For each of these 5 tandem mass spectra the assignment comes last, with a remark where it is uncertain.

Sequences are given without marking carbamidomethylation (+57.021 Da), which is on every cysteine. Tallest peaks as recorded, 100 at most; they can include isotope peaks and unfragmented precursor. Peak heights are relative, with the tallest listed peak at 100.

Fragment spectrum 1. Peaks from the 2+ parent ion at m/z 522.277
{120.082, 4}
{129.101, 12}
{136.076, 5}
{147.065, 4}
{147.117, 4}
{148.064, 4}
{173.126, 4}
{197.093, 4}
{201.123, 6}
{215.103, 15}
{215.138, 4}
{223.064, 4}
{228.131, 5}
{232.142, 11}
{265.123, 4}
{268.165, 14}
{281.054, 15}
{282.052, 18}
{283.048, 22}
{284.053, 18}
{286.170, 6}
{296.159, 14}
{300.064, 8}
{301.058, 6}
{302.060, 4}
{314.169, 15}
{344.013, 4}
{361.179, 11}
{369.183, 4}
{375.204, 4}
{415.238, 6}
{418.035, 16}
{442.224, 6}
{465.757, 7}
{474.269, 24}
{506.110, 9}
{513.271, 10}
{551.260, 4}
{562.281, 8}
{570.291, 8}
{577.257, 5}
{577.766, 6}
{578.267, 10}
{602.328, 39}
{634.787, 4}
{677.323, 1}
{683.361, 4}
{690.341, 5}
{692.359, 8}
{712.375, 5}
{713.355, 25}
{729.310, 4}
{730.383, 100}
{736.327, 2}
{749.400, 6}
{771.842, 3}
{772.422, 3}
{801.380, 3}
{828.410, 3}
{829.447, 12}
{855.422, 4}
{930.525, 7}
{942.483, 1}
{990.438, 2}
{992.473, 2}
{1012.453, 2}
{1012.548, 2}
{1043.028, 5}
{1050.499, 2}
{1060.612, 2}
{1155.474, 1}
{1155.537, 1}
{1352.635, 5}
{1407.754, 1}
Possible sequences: no confident match

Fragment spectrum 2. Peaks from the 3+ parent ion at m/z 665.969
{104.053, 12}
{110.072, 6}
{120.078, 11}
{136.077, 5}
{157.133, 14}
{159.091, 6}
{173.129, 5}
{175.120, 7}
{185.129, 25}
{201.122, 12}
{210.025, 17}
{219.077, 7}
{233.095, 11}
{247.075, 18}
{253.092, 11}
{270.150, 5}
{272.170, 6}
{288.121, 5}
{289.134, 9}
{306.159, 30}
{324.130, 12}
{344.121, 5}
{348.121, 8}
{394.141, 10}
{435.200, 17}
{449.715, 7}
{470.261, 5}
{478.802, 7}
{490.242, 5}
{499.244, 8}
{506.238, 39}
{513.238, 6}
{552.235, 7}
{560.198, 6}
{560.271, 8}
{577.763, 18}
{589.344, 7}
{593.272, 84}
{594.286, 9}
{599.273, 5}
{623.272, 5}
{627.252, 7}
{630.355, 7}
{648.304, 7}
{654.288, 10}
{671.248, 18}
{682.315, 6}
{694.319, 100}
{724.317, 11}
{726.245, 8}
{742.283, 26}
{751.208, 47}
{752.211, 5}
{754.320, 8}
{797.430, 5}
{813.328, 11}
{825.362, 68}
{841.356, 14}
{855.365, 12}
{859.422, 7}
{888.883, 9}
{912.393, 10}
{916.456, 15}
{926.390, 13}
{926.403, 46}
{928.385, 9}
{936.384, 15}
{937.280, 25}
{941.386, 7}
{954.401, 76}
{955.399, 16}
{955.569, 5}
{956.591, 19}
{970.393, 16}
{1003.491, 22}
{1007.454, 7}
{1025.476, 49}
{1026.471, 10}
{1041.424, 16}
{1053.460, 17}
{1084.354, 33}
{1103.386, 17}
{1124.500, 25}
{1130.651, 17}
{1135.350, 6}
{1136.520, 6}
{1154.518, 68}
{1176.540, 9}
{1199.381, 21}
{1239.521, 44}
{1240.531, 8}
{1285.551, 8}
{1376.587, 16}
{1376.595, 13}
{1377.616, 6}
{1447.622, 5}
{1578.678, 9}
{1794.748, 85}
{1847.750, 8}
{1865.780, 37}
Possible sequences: no reliable match

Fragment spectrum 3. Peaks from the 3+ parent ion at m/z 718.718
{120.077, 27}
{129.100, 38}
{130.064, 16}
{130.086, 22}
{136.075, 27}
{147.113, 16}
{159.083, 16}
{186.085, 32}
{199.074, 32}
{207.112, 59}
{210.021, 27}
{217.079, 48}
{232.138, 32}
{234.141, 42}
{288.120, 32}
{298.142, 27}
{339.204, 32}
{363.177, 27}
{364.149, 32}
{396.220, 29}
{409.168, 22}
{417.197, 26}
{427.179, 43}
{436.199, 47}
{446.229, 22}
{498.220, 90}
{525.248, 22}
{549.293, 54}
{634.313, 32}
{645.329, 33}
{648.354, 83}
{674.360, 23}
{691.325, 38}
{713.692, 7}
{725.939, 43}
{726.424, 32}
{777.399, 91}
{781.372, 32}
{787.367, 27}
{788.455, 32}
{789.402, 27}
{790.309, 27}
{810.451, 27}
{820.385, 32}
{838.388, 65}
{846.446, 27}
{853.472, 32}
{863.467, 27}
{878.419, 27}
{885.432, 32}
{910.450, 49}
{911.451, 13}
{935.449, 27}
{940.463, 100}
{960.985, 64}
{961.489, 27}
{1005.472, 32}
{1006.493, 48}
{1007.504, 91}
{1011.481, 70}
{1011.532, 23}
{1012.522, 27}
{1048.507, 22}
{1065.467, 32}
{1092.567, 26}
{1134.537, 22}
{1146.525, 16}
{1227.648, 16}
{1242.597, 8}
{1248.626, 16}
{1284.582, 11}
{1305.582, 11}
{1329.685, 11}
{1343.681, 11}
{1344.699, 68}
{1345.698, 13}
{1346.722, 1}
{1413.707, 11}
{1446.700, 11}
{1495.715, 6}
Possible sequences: none found

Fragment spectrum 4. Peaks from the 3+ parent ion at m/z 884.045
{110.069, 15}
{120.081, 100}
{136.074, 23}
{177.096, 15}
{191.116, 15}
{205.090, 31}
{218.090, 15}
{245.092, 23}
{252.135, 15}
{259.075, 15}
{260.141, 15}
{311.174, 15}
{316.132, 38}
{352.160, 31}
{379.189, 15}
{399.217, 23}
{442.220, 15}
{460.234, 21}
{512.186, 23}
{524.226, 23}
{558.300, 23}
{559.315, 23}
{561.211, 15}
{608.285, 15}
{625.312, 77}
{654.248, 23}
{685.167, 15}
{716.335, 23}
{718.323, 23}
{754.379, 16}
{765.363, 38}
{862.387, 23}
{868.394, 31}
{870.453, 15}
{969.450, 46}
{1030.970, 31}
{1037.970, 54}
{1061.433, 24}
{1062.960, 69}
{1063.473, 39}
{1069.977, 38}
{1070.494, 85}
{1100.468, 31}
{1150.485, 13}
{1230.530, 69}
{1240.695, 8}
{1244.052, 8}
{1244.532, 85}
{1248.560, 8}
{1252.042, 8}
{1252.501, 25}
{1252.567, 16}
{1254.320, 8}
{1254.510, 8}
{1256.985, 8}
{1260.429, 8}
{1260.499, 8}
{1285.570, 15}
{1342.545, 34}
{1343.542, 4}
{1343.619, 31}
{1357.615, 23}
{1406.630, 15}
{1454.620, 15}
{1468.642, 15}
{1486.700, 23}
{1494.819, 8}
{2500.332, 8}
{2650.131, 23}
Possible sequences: not identified

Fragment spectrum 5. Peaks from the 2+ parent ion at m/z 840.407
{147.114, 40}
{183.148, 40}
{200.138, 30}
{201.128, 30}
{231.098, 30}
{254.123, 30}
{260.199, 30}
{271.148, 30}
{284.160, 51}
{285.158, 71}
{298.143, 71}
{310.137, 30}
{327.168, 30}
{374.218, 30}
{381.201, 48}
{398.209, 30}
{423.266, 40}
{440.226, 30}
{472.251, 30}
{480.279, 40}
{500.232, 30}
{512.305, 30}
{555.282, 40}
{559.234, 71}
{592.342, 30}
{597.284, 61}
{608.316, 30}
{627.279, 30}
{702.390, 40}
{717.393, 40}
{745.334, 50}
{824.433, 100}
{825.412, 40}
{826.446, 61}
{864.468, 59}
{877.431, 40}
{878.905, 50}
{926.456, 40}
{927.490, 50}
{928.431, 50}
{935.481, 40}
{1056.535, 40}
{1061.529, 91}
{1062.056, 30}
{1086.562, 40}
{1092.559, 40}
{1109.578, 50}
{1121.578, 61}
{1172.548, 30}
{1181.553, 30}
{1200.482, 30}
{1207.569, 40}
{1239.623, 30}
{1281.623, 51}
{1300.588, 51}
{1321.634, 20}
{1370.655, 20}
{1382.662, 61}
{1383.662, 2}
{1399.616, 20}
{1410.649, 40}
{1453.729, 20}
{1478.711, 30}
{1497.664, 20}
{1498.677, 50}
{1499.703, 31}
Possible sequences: no confident match

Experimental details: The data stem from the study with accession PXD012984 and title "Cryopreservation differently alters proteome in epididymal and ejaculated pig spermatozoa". The specimen is from Sus scrofa domesticus. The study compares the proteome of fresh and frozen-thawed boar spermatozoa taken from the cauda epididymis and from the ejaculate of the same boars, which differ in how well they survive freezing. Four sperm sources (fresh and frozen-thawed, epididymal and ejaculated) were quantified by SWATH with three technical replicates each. Recorded for this sample: material: spermatozoa. enzyme=trypsin. The peptides were measured on TripleTOF 5600.